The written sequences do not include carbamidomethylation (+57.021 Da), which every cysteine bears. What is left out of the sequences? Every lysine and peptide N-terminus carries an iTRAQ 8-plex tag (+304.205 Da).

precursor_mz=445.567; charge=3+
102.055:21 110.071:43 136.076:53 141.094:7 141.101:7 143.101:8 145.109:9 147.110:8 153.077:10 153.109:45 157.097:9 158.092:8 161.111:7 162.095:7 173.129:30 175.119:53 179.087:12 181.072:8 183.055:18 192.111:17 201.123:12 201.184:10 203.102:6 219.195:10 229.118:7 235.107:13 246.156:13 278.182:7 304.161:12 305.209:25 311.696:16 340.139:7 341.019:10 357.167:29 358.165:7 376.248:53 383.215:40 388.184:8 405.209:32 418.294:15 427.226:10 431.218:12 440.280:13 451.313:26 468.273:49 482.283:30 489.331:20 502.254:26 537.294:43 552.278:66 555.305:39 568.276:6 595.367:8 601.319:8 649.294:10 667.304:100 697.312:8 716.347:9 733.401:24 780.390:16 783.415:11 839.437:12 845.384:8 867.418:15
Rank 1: YSLDFTQ[+0.9840]R
Confidence: confident, 99%
Not ruled out: none close
Modified residues: deamidation on Q7
Share of listed intensity explained: 45%
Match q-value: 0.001
Source protein: Argininosuccinate synthase (PTTT1_LOCUS7083, A0A8J9SPG7)
Residues: 338-345
Taxon: Phaeodactylum tricornutum
Order not fixed by the main ion series: none
Peak assignments: Y immonium at 136.076, y1-NH3+ at 158.092, SL-CO internal at 173.129, y1+ at 175.119, SL internal at 201.123, LD internal at 229.118, y2+ at 304.161, y3-NH3+ at 388.184, y3+ at 405.209, a1+ at 440.280, b1+ at 468.273, b2-H2O+ at 537.294, y4+ at 552.278, b2+ at 555.305, y5-H2O+ at 649.294, y5+ at 667.304, y6+ at 780.390, b4+ at 783.415, y7+ at 867.418

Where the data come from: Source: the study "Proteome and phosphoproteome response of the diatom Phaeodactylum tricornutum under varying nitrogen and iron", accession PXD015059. The biological material was derived from Phaeodactylum tricornutum. The sample: material: cells. Proteins were cut into peptides with trypsin. For these measurements the instrument was LTQ Orbitrap Velos.